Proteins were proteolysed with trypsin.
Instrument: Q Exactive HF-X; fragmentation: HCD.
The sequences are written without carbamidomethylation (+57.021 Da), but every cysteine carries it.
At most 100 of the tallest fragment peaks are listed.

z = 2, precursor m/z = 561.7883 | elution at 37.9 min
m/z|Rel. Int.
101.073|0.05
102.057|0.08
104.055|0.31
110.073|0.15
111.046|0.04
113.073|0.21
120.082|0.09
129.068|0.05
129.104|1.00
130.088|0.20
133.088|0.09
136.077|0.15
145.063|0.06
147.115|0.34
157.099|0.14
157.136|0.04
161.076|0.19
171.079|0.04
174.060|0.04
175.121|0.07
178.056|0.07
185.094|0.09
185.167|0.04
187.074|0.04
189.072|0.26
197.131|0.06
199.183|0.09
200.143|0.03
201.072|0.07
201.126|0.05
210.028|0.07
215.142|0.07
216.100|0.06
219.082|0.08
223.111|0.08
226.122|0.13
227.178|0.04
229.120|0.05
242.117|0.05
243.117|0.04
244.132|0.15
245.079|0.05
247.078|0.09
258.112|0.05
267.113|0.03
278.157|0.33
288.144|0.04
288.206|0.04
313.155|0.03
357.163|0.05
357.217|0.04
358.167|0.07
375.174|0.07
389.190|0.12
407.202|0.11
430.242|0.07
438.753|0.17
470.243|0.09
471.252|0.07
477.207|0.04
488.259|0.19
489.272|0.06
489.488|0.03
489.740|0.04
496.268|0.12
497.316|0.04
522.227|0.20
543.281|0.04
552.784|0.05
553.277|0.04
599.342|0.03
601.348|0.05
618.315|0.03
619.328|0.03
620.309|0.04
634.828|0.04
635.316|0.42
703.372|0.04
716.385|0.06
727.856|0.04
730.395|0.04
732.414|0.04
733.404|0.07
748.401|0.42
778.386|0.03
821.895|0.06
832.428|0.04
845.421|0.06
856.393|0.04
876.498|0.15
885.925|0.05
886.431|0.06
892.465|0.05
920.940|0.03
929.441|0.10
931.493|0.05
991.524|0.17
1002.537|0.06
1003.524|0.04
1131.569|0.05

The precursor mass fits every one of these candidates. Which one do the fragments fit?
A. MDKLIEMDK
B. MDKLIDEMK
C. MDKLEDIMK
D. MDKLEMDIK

Option B, MDKLIDEMK.

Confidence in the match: near certain, 99%
Interpreted peaks: 102.057 (imm(E)); 104.055 (imm(M)); 129.104 (y1-H2O); 130.088 (y1-NH3); 147.115 (y1); 219.082 (a2); 247.078 (b2); 278.157 (y2); 357.163 (b3-H2O); 357.217 (int. DKL); 358.167 (int. IDE); 375.174 (b3); 389.190 (y3-H2O); 407.202 (y3); 430.242 (y7-NH3²⁺); 438.753 (y7²⁺); 471.252 (int. LIDE); 488.259 (b4); 496.268 (y8²⁺); 522.227 (y4); 552.784 (parent-H2O²⁺); 553.277 (parent-NH3²⁺); 601.348 (b5); 635.316 (y5); 730.395 (y6-H2O); 748.401 (y6); 845.421 (b7); 876.498 (y7); 991.524 (y8)